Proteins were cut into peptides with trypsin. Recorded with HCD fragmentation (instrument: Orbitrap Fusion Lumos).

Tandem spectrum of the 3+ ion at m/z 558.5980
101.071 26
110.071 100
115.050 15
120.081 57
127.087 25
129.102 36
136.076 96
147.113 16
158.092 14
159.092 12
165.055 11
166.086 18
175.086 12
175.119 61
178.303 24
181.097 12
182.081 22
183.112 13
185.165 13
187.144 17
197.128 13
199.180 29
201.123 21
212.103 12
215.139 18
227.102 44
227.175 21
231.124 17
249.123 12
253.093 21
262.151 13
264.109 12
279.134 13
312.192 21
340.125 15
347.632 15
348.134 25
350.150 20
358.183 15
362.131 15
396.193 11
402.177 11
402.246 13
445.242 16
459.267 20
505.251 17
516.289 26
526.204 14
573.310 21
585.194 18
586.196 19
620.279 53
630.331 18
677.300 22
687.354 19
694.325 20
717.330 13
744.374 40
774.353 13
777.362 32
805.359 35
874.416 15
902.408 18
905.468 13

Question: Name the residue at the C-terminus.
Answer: Arginine, written R.

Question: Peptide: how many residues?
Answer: The peptide has 17 residues.

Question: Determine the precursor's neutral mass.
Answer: 1672.772 Da, the result of (m/z minus 1.00728) times 3.

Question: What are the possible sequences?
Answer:
1. WSHDLYQGGGGGGGGLR, 99%

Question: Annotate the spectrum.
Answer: 175.119 y1, 402.246 y4, 459.267 y5, 516.289 y6, 573.310 y7, 630.331 y8, 687.354 y9, 744.374 y10, 526.204 b4, 158.092 y1-NH3, 340.125 SHD internal, 101.071 Imm-Q, 110.071 Imm-H, 136.076 Imm-Y, 159.092 Imm-W